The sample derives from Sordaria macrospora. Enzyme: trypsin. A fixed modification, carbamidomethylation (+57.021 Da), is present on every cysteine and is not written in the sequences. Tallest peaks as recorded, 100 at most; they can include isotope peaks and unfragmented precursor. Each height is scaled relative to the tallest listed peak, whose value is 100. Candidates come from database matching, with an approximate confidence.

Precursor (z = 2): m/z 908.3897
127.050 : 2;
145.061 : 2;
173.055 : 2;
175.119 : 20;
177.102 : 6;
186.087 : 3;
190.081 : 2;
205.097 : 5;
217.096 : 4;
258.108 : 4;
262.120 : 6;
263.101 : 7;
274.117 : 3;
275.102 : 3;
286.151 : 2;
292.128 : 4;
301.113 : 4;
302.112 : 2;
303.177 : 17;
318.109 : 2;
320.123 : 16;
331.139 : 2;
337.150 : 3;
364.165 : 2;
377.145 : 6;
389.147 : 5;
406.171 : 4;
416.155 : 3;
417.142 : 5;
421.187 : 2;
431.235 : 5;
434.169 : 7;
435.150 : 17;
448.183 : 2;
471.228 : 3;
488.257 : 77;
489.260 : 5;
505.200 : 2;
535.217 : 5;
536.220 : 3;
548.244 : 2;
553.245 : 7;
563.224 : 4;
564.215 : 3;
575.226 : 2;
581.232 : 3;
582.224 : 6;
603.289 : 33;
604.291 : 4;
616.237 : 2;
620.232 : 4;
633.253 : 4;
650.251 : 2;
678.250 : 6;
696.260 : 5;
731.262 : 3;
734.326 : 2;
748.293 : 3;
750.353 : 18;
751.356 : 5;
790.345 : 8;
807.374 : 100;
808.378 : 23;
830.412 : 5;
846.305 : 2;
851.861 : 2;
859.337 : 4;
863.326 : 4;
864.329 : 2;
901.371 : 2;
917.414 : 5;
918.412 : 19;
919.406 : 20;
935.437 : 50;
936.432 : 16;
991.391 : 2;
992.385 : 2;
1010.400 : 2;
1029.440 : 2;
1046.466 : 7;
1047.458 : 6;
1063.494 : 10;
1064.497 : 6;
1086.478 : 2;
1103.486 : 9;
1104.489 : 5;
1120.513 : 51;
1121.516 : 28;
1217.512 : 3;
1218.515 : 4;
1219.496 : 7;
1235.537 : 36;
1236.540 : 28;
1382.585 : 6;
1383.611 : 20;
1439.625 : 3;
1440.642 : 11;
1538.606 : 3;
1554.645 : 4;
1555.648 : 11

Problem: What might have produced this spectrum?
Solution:
1) GGFN(+0.98)GFDGQQGFDGQQR [99%]

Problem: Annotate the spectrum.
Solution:
mz,ion
145.061,int N(+0.98)G-CO
173.055,int N(+0.98)G
175.119,y_1
177.102,int GF-CO
186.087,int GQ
205.097,int GF
262.120,b_3
263.101,int FN(+0.98)
286.151,y_2-NH3
301.113,int DGQ
303.177,y_2
320.123,int GFN(+0.98)
377.145,b_4
406.171,a_5
416.155,b_5-H2O
417.142,b_5-NH3
431.235,y_3
434.169,b_5
435.150,int N(+0.98)GFD
448.183,int FDGQ
471.228,y_4-NH3
488.257,y_4
489.260,y_4 isotope
563.224,b_6-H2O
564.215,b_6-NH3
581.232,b_6
603.289,y_5
604.291,y_5 isotope
678.250,b_7-H2O
696.260,b_7
750.353,y_6
751.356,y_6 isotope
790.345,y_7-NH3
807.374,y_7
808.378,y_7 isotope
863.326,b_9-H2O
864.329,b_9-H2O isotope
917.414,y_8-H2O
918.412,y_8-NH3
935.437,y_8
936.432,y_8 isotope
991.391,b_10-H2O
992.385,b_10-NH3
1046.466,y_9-NH3
1063.494,y_9
1064.497,y_9 isotope
1103.486,y_10-NH3
1104.489,y_10-NH3 isotope
1120.513,y_10
1121.516,y_10 isotope
1217.512,y_11-H2O
1218.515,y_11-NH3
1235.537,y_11
1236.540,y_11 isotope
1382.585,y_12
1439.625,y_13
1554.645,y_14

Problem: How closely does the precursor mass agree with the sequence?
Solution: By calculation the m/z is 908.3877, which means an error of +2.2 ppm.

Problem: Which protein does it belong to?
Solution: RRM domain-containing protein (SMACR_07818, A0A8S8ZTG4), residues 338 to 354.

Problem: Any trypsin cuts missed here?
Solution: Missed cleavages: none.